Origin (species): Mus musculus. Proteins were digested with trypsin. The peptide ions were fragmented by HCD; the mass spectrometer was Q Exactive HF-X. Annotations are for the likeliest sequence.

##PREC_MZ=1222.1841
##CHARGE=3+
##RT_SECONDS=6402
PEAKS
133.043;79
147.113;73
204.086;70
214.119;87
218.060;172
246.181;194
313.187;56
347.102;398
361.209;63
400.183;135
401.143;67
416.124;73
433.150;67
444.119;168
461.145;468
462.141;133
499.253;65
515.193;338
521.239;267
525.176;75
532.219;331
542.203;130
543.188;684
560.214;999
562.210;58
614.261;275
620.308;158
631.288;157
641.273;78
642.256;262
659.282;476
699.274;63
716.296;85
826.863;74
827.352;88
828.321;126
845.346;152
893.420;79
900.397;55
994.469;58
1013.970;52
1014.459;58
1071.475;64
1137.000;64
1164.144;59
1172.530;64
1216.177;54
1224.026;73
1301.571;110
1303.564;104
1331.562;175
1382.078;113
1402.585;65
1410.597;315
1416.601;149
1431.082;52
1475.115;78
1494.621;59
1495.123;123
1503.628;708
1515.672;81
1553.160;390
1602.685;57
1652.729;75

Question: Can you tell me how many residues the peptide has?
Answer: Its length is 32 residues.

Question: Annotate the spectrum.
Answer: {"147.113": "y1 +K", "246.181": "y2 +V", "361.209": "y3 +D", "521.239": "y4 +C[Carbamidomethyl]", "620.308": "y5 +V", "893.420": "y7 +C[Carbamidomethyl]I", "994.469": "y8 +T", "1301.571": "y10 +C[Carbamidomethyl]F", "1416.601": "y11 +D", "1515.672": "y12 +V", "1652.729": "y13 +H", "826.863": "y13²⁺", "900.397": "y14²⁺ +F", "1013.970": "y16²⁺ +QV", "1071.475": "y17²⁺ +D", "1137.000": "y18²⁺ +M", "1172.530": "y19²⁺ +A", "1331.562": "y22²⁺ +GC[Carbamidomethyl]T", "1382.078": "y23²⁺ +T", "1410.597": "y24²⁺ +G", "1475.115": "y25²⁺ +E", "1503.628": "y26²⁺ +G", "1553.160": "y27²⁺ +V", "1602.685": "y28²⁺ +V", "218.060": "b2 +C[Carbamidomethyl]G", "347.102": "b3 +E", "461.145": "b4 +N", "560.214": "b5 +V", "659.282": "b6 +V", "716.296": "b7 +G", "845.346": "b8 +E", "1494.621": "y26-H2O²⁺", "1495.123": "y26-NH3²⁺", "444.119": "b4-NH3", "542.203": "b5-H2O", "543.188": "b5-NH3", "641.273": "b6-H2O", "642.256": "b6-NH3", "699.274": "b7-NH3", "828.321": "b8-NH3", "133.043": "a1", "433.150": "a4", "532.219": "a5", "631.288": "a6", "1216.177": "precursor-H2O³⁺", "214.119": "int. NV", "313.187": "int. NVV", "400.183": "int. GENV"}

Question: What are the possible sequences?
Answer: C[Carbamidomethyl]GENVVGEGTGC[Carbamidomethyl]TAMDQVFHVDC[Carbamidomethyl]FTC[Carbamidomethyl]IVC[Carbamidomethyl]DVK [0.99]

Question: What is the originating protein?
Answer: Lipoma-preferred partner homolog (Lpp, Q8BFW7), residues 420 to 451.